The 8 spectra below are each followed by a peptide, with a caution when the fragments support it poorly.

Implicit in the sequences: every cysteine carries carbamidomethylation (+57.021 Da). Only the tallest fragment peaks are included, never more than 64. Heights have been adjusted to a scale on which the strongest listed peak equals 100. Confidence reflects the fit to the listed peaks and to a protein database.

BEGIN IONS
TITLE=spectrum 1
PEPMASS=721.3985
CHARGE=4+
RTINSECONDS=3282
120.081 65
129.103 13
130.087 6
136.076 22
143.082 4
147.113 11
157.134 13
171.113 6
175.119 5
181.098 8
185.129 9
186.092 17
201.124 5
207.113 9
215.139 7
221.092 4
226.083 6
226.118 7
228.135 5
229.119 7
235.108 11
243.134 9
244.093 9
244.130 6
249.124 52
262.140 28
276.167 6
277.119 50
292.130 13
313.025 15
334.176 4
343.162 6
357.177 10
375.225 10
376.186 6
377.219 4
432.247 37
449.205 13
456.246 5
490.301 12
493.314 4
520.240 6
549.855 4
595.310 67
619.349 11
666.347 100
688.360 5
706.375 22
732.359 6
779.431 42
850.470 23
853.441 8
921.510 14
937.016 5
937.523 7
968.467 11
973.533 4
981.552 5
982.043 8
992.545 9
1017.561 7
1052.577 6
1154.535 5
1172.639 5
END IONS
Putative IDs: {"[Acetyl]-DAGTIAGLNVLRIINEPTAAAIAYGLDK": 0.90}
Mods: acetylation on the N-terminus | Calculated mass: 2881.5549 Da | Protein's organism: Homo sapiens
Annotation:
666.347  y6
595.310  y5
779.431  y7
432.247  y4
262.140  y2
850.470  y8
136.076  imm Y
921.510  y9
157.134  internal-IA-CO
449.205  internal-YGLD
129.103  y1-H2O
292.130  internal-AYG
235.108  internal-AY
147.113  y1
357.177  internal-INE
375.225  y3
207.113  internal-AY-CO
185.129  internal-IA
992.545  y10
244.093  internal-NE
937.523  b18-H2O 2+ isotope
229.119  internal-LD
215.139  internal-TI
130.087  y1-NH3
171.113  internal-GL
1052.577  b21 2+
226.083  internal-NE-H2O
244.130  y2-H2O
201.124  internal-LD-CO
1172.639  y12-H2O
937.016  b18-H2O 2+
228.135  internal-LN
334.176  internal-YGL
143.082  internal-AA
221.092  internal-YG

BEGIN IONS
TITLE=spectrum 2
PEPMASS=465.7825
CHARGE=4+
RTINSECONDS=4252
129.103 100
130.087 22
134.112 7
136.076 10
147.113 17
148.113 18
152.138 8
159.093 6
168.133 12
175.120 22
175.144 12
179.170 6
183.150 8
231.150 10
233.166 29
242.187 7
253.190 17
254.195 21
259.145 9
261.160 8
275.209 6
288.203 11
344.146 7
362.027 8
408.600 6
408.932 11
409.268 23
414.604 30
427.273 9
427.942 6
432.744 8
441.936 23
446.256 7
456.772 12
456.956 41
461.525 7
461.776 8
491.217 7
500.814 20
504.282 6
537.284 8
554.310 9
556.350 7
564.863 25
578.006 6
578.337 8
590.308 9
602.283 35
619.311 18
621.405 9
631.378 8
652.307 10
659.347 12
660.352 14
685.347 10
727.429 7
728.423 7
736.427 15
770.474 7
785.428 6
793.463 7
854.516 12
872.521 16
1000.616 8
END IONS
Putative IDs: {"KFLDDIKKLQENLKK": 0.99}
Mods: none | Calculated mass: 1859.0880 Da | Protein's organism: Homo sapiens
Annotation:
129.103  y1-H2O
602.283  b5-NH3
414.604  y10 3+
564.863  y9 2+
130.087  y1-NH3
500.814  y8 2+
619.311  b5
147.113  y1
872.521  y7
736.427  y12 2+
854.516  y7-H2O
259.145  b2-NH3
621.405  y10 2+
461.776  precursor-NH3 4+ isotope
1000.616  y8
631.378  y5
578.337  y14 3+ isotope
556.350  y9-NH3 2+
727.429  y12-H2O 2+
793.463  b13 2+
461.525  precursor-NH3 4+
491.217  internal-FLDD
344.146  internal-LDD
578.006  y14 3+
504.282  b4
275.209  y2

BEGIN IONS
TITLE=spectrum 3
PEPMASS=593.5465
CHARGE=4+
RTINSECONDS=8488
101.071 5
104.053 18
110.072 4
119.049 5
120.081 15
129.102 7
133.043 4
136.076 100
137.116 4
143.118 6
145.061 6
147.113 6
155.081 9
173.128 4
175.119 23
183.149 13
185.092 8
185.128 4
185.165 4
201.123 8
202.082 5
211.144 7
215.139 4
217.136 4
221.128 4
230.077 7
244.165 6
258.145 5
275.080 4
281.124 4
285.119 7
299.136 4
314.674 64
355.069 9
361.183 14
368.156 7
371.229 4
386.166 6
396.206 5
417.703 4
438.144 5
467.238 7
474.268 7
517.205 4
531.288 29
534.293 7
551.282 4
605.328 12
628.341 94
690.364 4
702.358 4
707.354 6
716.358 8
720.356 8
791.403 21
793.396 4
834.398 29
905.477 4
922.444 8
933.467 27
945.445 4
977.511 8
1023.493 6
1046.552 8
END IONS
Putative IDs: {"[Acetyl]-KDLYANTVLSGGSTMYPGIADR": 0.90}
Mods: acetylation on the N-terminus | Calculated mass: 2370.1526 Da | Protein's organism: Homo sapiens
Annotation:
136.076  imm Y
628.341  y6
314.674  y6 2+
531.288  y5
175.119  y1
791.403  y7
104.053  imm M
361.183  y3
155.081  internal-PG
201.123  internal-TV
922.444  y8
716.358  b14-H2O 2+
474.268  y4
143.118  a1
145.061  internal-SG
1023.493  y9
202.082  internal-SGG
258.145  a2
396.206  y7 2+
173.128  internal-TV-CO
371.229  a3
185.128  internal-IA

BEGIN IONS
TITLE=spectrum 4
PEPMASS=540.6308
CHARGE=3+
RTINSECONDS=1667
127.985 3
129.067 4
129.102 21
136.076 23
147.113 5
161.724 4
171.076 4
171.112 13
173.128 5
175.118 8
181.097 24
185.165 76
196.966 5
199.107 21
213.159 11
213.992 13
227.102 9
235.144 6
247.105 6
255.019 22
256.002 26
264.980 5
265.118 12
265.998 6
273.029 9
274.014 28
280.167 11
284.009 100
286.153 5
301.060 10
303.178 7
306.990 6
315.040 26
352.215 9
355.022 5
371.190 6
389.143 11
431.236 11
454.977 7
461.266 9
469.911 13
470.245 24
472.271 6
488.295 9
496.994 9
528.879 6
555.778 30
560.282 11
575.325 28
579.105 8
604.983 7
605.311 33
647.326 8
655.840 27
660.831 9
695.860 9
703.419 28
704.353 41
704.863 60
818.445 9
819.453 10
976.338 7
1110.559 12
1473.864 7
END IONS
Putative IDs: {"IVPTVYEDKSGKQR": 0.99}
Mods: none | Calculated mass: 1618.8679 Da | Protein's organism: Homo sapiens
Annotation:
185.165  a2
704.353  y12 2+
605.311  y10 2+
555.778  y9 2+
575.325  y5
703.419  y6
655.840  y11 2+
136.076  imm Y
469.911  y12 3+
1110.559  y9
213.159  b2
695.860  y12-NH3 2+
488.295  y4
352.215  y6 2+
818.445  y7
175.118  y1
647.326  y11-NH3 2+
303.178  y2
286.153  y2-NH3

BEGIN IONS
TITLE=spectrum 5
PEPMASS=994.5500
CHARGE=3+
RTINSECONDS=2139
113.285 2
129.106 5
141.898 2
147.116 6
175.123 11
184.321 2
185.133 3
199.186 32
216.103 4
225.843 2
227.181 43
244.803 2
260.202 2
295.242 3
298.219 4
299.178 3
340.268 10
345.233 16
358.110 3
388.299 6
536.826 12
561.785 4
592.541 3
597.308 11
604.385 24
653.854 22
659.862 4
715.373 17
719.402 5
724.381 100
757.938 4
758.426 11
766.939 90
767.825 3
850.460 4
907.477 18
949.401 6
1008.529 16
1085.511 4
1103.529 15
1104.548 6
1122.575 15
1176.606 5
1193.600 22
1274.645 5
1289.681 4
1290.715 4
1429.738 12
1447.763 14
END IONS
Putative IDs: {"IGVNQPKRIENAKILIANTGMDTDKIK at M+1": 0.20, "IGVN[Deamidated]QPKRIENAKILIANTGMDTDKIK": 0.20, "IGVNQPKRIEN[Deamidated]AKILIANTGMDTDKIK": 0.15, "IGVNQ[Deamidated]PKRIENAKILIANTGMDTDKIK": 0.10, "another sequence or form": 0.35}
Annotation, taking the likeliest candidate:
766.939  y14 2+
604.385  y5
1193.600  y11
653.854  y12 2+
907.477  y8
1008.529  y9
1122.575  y10
597.308  y11 2+
758.426  y14-NH3 2+
388.299  y3
147.116  y1
1104.548  y10-H2O
129.106  y1-H2O
719.402  y6
757.938  y14-H2O 2+
1289.681  y12-NH3
561.785  y10 2+
1290.715  y23-NH3 2+
850.460  y7
260.202  y2

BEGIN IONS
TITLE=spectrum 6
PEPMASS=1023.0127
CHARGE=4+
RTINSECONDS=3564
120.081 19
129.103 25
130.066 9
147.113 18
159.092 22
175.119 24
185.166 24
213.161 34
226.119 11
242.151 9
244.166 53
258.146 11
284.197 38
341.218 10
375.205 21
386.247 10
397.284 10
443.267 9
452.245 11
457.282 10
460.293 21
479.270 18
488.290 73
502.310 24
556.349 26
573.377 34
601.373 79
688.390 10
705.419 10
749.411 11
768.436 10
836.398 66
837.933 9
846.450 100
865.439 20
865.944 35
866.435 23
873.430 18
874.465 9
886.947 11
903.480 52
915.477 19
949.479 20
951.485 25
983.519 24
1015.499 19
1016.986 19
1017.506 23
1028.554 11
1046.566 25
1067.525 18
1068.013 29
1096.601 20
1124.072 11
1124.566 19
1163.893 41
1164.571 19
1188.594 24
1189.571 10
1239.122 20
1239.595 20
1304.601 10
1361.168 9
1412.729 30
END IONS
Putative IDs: {"VLALGFPFGSGPPEGWTELTM[Oxidation]GVGPWREETWGELIEK": 0.90}
Mods: oxidation on M21 | Calculated mass: 4088.0030 Da | Protein's organism: Homo sapiens
Annotation:
601.373  b6
284.197  b3
865.944  y14 2+ isotope
573.377  a6
213.161  b2
129.103  y1-H2O
1046.566  b11
1188.594  y20 2+
185.166  a2
159.092  imm W
1239.122  y21 2+
865.439  y14 2+
1124.566  y19 2+ isotope
120.081  imm F
1016.986  y17 2+
1067.525  y18 2+
147.113  y1
258.146  y2-H2O
1028.554  b11-H2O
1124.072  y19 2+
397.284  b4
688.390  y6
242.151  internal-ALG
130.066  y2-NH3 2+
874.465  y7

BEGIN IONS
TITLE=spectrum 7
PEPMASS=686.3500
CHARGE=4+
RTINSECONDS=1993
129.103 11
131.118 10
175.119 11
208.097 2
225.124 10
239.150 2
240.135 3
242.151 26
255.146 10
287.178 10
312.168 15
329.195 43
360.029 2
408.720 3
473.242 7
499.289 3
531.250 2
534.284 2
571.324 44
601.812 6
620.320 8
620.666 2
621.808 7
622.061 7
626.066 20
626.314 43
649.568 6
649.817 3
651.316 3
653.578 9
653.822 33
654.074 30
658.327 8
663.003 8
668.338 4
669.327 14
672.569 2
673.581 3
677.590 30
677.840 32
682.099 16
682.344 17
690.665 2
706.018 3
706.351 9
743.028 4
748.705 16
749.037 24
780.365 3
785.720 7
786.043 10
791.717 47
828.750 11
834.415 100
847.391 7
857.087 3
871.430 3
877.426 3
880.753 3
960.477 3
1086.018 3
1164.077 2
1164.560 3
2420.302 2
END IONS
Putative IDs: {"LQKEQEEQERLEKEEQDRLER": 0.99}
Mods: none | Calculated mass: 2741.3580 Da | Protein's organism: Homo sapiens
Annotation:
834.415  y19 3+
791.717  y18 3+
626.314  y19 4+ isotope
242.151  b2
749.037  y17 3+ isotope
626.066  y19 4+
682.344  precursor-NH3 4+ isotope
682.099  precursor-NH3 4+
748.705  y17 3+
175.119  y1
287.178  y4 2+
225.124  b2-NH3
663.003  y15 3+
473.242  y7 2+
601.812  y9 2+
499.289  b4
649.817  b10 2+
706.018  y16 3+
408.720  y6 2+
534.284  y12 3+

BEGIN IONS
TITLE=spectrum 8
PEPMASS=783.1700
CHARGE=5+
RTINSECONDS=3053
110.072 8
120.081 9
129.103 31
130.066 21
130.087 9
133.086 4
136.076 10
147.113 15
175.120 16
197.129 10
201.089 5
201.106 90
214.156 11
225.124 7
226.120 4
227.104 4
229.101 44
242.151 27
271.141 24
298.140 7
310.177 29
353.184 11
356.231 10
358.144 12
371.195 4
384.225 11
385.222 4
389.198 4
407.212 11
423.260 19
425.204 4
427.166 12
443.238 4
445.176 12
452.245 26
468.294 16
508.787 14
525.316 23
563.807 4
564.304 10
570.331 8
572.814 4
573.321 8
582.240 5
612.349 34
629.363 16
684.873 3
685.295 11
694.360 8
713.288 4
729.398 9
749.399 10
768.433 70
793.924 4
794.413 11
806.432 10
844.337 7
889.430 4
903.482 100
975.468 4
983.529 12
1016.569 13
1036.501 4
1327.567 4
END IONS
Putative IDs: {"EETWGELIEKCLESM[Oxidation]CQGEEAELQLPGHSGPPVR": 0.85, "another sequence or form": 0.15}
Mods: oxidation on M15 | Calculated mass: 3910.7812 Da | Protein's organism: Homo sapiens
Annotation:
903.482  y9
612.349  y6
452.245  y9 2+
525.316  y5
175.120  y1
629.363  y12 2+
468.294  y4
508.787  y10 2+
1016.569  y10
353.184  internal-ELQ-H2O
564.304  y11-NH3 2+
806.432  y8
749.399  y7
729.398  y14 2+
110.072  imm H
563.807  y11-H2O 2+
793.924  y15 2+
371.195  internal-ELQ
572.814  y11 2+
443.238  y9-H2O 2+
684.873  y13-H2O 2+

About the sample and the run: Sample: Homo sapiens. The digest was prepared with trypsin. Fragmented using HCD.